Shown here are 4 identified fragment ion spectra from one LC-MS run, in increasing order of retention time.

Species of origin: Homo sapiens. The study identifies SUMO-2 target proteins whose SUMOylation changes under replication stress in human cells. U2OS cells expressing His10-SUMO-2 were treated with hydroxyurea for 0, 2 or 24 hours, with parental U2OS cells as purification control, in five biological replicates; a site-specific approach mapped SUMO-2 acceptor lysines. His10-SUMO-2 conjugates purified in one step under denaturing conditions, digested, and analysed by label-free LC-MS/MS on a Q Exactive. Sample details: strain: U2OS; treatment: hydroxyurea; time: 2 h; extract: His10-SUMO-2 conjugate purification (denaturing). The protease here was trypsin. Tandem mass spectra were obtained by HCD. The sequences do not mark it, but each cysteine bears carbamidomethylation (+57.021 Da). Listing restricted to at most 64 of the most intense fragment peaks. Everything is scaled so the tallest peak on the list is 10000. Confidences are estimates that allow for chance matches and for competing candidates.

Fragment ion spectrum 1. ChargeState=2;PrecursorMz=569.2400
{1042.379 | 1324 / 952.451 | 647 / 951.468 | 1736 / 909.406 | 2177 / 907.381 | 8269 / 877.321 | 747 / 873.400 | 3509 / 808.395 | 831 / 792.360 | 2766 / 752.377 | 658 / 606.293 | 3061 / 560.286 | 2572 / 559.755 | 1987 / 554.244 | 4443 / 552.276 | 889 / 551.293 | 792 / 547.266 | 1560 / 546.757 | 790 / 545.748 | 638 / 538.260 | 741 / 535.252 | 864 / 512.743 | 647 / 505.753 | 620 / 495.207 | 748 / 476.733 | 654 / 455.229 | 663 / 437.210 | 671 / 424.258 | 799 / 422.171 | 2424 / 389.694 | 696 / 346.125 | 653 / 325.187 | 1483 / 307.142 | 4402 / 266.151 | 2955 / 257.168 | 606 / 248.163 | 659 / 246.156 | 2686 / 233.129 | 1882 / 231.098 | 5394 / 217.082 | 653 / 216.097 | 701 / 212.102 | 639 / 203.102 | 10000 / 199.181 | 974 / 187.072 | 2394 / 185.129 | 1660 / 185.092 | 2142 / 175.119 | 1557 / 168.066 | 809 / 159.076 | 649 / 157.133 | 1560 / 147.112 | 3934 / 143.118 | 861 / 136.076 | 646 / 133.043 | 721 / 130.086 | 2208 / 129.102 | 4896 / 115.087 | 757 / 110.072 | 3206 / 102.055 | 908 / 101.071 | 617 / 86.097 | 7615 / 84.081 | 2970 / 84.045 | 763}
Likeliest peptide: TEDGEALDCK
Estimated confidence: confident, 99%
Alternatives: nothing close
Fragment matches:
{1042.379 | 1324 [?] / 952.451 | 647 [?] / 951.468 | 1736 [?] / 909.406 | 2177 [?] / 907.381 | 8269 [y8] / 877.321 | 747 [?] / 873.400 | 3509 [?] / 808.395 | 831 [?] / 792.360 | 2766 [y7] / 752.377 | 658 [?] / 606.293 | 3061 [y5] / 560.286 | 2572 [?] / 559.755 | 1987 [?] / 554.244 | 4443 [?] / 552.276 | 889 [?] / 551.293 | 792 [?] / 547.266 | 1560 [?] / 546.757 | 790 [?] / 545.748 | 638 [?] / 538.260 | 741 [?] / 535.252 | 864 [y4] / 512.743 | 647 [?] / 505.753 | 620 [?] / 495.207 | 748 [?] / 476.733 | 654 [?] / 455.229 | 663 [?] / 437.210 | 671 [?] / 424.258 | 799 [?] / 422.171 | 2424 [y3] / 389.694 | 696 [?] / 346.125 | 653 [b3] / 325.187 | 1483 [?] / 307.142 | 4402 [y2] / 266.151 | 2955 [?] / 257.168 | 606 [?] / 248.163 | 659 [?] / 246.156 | 2686 [?] / 233.129 | 1882 [?] / 231.098 | 5394 [b2] / 217.082 | 653 [?] / 216.097 | 701 [?] / 212.102 | 639 [?] / 203.102 | 10000 [a2] / 199.181 | 974 [?] / 187.072 | 2394 [GE internal] / 185.129 | 1660 [AL internal] / 185.092 | 2142 [?] / 175.119 | 1557 [?] / 168.066 | 809 [?] / 159.076 | 649 [GE-CO internal] / 157.133 | 1560 [AL-CO internal] / 147.112 | 3934 [y1] / 143.118 | 861 [?] / 136.076 | 646 [?] / 133.043 | 721 [imm. C(cam)] / 130.086 | 2208 [y1-NH3] / 129.102 | 4896 [y1-H2O] / 115.087 | 757 [?] / 110.072 | 3206 [?] / 102.055 | 908 [imm. E] / 101.071 | 617 [?] / 86.097 | 7615 [imm. L/I] / 84.081 | 2970 [imm. K-NH3] / 84.045 | 763 [imm. E-H2O]}

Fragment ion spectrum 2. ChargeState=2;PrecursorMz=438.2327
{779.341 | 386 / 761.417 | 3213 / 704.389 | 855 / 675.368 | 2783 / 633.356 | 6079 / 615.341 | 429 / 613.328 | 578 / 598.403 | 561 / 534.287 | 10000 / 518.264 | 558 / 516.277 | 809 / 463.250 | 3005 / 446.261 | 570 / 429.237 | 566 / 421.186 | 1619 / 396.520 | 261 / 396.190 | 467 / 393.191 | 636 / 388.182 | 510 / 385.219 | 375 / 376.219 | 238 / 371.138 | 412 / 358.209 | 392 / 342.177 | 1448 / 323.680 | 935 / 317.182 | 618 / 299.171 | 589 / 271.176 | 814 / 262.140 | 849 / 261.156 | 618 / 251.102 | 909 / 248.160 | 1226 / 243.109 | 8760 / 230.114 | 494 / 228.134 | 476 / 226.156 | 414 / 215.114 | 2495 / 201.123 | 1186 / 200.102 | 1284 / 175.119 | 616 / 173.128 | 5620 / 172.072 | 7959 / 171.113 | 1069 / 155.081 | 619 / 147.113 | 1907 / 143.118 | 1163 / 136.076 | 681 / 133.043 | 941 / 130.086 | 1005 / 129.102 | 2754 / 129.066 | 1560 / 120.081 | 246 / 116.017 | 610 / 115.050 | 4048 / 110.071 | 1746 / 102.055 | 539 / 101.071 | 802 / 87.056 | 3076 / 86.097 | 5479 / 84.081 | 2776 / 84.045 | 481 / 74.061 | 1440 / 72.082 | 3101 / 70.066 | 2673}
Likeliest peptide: [Carbamyl]-AGAVASQTK
Estimated confidence: confident, 99%
Alternatives: nothing close
Fragment matches:
{779.341 | 386 [?] / 761.417 | 3213 [y8] / 704.389 | 855 [y7] / 675.368 | 2783 [?] / 633.356 | 6079 [y6] / 615.341 | 429 [y6-H2O] / 613.328 | 578 [?] / 598.403 | 561 [?] / 534.287 | 10000 [y5] / 518.264 | 558 [?] / 516.277 | 809 [y5-H2O] / 463.250 | 3005 [y4] / 446.261 | 570 [?] / 429.237 | 566 [?] / 421.186 | 1619 [?] / 396.520 | 261 [?] / 396.190 | 467 [?] / 393.191 | 636 [?] / 388.182 | 510 [ASQT internal] / 385.219 | 375 [?] / 376.219 | 238 [y3] / 371.138 | 412 [?] / 358.209 | 392 [y3-H2O] / 342.177 | 1448 [b4] / 323.680 | 935 [?] / 317.182 | 618 [y6++] / 299.171 | 589 [GAVA internal] / 271.176 | 814 [?] / 262.140 | 849 [?] / 261.156 | 618 [?] / 251.102 | 909 [?] / 248.160 | 1226 [y2] / 243.109 | 8760 [b3] / 230.114 | 494 [QT internal] / 228.134 | 476 [GAV internal] / 226.156 | 414 [?] / 215.114 | 2495 [a3] / 201.123 | 1186 [?] / 200.102 | 1284 [?] / 175.119 | 616 [?] / 173.128 | 5620 [?] / 172.072 | 7959 [b2] / 171.113 | 1069 [AV internal] / 155.081 | 619 [?] / 147.113 | 1907 [y1] / 143.118 | 1163 [AV-CO internal] / 136.076 | 681 [?] / 133.043 | 941 [?] / 130.086 | 1005 [y1-NH3] / 129.102 | 2754 [y1-H2O] / 129.066 | 1560 [GA internal] / 120.081 | 246 [?] / 116.017 | 610 [?] / 115.050 | 4048 [b1] / 110.071 | 1746 [?] / 102.055 | 539 [?] / 101.071 | 802 [imm. Q] / 87.056 | 3076 [a1] / 86.097 | 5479 [?] / 84.081 | 2776 [imm. K-NH3] / 84.045 | 481 [imm. Q-NH3] / 74.061 | 1440 [imm. T] / 72.082 | 3101 [imm. V] / 70.066 | 2673 [?]}

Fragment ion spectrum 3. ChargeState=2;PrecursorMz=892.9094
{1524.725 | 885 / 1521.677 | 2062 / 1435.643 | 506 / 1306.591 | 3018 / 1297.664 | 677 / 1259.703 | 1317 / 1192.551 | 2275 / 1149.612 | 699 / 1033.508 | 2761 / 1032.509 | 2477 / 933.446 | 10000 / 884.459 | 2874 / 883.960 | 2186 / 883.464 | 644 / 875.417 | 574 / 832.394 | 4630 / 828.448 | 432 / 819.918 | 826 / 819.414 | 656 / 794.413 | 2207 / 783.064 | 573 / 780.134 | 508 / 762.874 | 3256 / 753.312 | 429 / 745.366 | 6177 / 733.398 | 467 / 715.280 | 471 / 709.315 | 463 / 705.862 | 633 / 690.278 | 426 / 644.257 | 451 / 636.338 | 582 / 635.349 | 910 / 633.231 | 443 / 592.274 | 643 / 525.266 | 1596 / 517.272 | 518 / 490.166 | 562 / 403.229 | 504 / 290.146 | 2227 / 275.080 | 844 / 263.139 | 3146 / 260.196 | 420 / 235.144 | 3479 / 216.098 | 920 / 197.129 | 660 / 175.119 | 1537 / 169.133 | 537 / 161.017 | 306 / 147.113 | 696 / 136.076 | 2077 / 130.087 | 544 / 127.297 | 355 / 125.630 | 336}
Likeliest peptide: YVSQNCVTSPMNIDR as its M+1 isotope
Estimated confidence: probable, 90%
Alternatives: nothing close
Fragment matches:
{1524.725 | 885 [?] / 1521.677 | 2062 [y13] / 1435.643 | 506 [?] / 1306.591 | 3018 [y11] / 1297.664 | 677 [?] / 1259.703 | 1317 [?] / 1192.551 | 2275 [y10] / 1149.612 | 699 [?] / 1033.508 | 2761 [y9 13C] / 1032.509 | 2477 [y9] / 933.446 | 10000 [y8] / 884.459 | 2874 [?] / 883.960 | 2186 [?] / 883.464 | 644 [?] / 875.417 | 574 [?] / 832.394 | 4630 [y7] / 828.448 | 432 [?] / 819.918 | 826 [?] / 819.414 | 656 [?] / 794.413 | 2207 [?] / 783.064 | 573 [?] / 780.134 | 508 [?] / 762.874 | 3256 [?] / 753.312 | 429 [?] / 745.366 | 6177 [y6] / 733.398 | 467 [?] / 715.280 | 471 [?] / 709.315 | 463 [y12-NH3++] / 705.862 | 633 [?] / 690.278 | 426 [?] / 644.257 | 451 [?] / 636.338 | 582 [?] / 635.349 | 910 [?] / 633.231 | 443 [?] / 592.274 | 643 [b5] / 525.266 | 1596 [?] / 517.272 | 518 [y4] / 490.166 | 562 [?] / 403.229 | 504 [y3] / 290.146 | 2227 [y2] / 275.080 | 844 [NC internal] / 263.139 | 3146 [b2] / 260.196 | 420 [?] / 235.144 | 3479 [a2] / 216.098 | 920 [SQ internal] / 197.129 | 660 [?] / 175.119 | 1537 [y1] / 169.133 | 537 [?] / 161.017 | 306 [?] / 147.113 | 696 [?] / 136.076 | 2077 [imm. Y] / 130.087 | 544 [?] / 127.297 | 355 [?] / 125.630 | 336 [?]}

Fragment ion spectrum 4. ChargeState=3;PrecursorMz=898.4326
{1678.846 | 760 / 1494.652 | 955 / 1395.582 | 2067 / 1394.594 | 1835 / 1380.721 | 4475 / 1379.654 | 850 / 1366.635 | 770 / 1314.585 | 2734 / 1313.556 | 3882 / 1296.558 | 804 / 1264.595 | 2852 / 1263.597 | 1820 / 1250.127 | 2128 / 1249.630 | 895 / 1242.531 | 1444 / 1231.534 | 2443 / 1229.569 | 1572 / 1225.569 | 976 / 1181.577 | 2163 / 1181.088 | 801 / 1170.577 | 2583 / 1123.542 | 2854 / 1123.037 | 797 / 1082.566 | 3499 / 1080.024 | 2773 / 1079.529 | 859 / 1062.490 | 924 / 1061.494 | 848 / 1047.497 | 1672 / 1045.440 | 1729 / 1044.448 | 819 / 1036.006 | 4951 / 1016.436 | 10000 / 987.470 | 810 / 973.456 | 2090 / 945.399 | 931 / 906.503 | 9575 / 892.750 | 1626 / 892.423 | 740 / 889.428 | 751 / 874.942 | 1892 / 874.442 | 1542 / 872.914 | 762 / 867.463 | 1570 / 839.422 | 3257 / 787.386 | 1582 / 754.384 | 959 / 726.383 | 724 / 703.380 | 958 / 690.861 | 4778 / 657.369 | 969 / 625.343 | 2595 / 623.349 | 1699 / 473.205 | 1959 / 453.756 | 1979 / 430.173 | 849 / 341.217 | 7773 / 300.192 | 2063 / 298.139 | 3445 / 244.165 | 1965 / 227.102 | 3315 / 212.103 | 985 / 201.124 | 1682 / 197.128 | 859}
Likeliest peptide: [Carbamyl]-TRQDGSQEAPEAPLSSELEPFHPK
Estimated confidence: probable, 90%
Alternatives: nothing close
Fragment matches:
{1678.846 | 760 [?] / 1494.652 | 955 [?] / 1395.582 | 2067 [?] / 1394.594 | 1835 [?] / 1380.721 | 4475 [y12] / 1379.654 | 850 [?] / 1366.635 | 770 [?] / 1314.585 | 2734 [?] / 1313.556 | 3882 [b12] / 1296.558 | 804 [b12-NH3] / 1264.595 | 2852 [?] / 1263.597 | 1820 [?] / 1250.127 | 2128 [?] / 1249.630 | 895 [?] / 1242.531 | 1444 [b11] / 1231.534 | 2443 [?] / 1229.569 | 1572 [?] / 1225.569 | 976 [b22++] / 1181.577 | 2163 [?] / 1181.088 | 801 [?] / 1170.577 | 2583 [y10] / 1123.542 | 2854 [?] / 1123.037 | 797 [?] / 1082.566 | 3499 [?] / 1080.024 | 2773 [?] / 1079.529 | 859 [?] / 1062.490 | 924 [?] / 1061.494 | 848 [?] / 1047.497 | 1672 [?] / 1045.440 | 1729 [?] / 1044.448 | 819 [?] / 1036.006 | 4951 [?] / 1016.436 | 10000 [b9] / 987.470 | 810 [?] / 973.456 | 2090 [?] / 945.399 | 931 [b8] / 906.503 | 9575 [?] / 892.750 | 1626 [parent-NH3+++] / 892.423 | 740 [parent-H2O+++] / 889.428 | 751 [?] / 874.942 | 1892 [y16++] / 874.442 | 1542 [?] / 872.914 | 762 [?] / 867.463 | 1570 [y7] / 839.422 | 3257 [y15++] / 787.386 | 1582 [?] / 754.384 | 959 [y6] / 726.383 | 724 [y13++] / 703.380 | 958 [?] / 690.861 | 4778 [y12++] / 657.369 | 969 [?] / 625.343 | 2595 [y5] / 623.349 | 1699 [?] / 473.205 | 1959 [b8++] / 453.756 | 1979 [?] / 430.173 | 849 [?] / 341.217 | 7773 [?] / 300.192 | 2063 [?] / 298.139 | 3445 [EAP internal] / 244.165 | 1965 [y2] / 227.102 | 3315 [?] / 212.103 | 985 [?] / 201.124 | 1682 [?] / 197.128 | 859 [?]}